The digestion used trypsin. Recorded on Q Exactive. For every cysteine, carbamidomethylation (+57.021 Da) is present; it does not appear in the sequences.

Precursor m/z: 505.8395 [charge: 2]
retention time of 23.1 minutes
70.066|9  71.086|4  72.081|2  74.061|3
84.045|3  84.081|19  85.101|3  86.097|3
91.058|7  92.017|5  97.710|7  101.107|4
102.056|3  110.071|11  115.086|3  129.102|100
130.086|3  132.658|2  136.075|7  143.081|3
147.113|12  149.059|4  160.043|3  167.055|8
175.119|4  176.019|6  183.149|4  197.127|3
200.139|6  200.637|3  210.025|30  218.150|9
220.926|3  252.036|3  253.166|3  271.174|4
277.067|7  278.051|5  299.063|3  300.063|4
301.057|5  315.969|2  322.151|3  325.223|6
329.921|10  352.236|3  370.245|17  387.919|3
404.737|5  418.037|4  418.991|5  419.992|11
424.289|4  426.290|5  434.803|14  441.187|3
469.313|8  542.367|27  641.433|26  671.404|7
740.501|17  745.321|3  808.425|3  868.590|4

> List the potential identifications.
#1 AAKVVPVKAK [secure]

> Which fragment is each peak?
129.102 (y1-H2O) | 542.367 (y5) | 641.433 (y6) | 84.081 (imm. K-NH3) | 740.501 (y7) | 370.245 (b4) | 434.803 (y8^2) | 147.113 (y1) | 70.066 (imm. P) | 218.150 (y2) | 469.313 (b5) | 200.139 (y2-H2O) | 325.223 (PVK internal) | 426.290 (y8-NH3^2) | 271.174 (b3) | 424.289 (KVVP internal) | 868.590 (y8) | 101.107 (imm. K) | 130.086 (y1-NH3) | 143.081 (b2) | 352.236 (b4-H2O) | 115.086 (a2) | 253.166 (b3-H2O) | 72.081 (imm. V)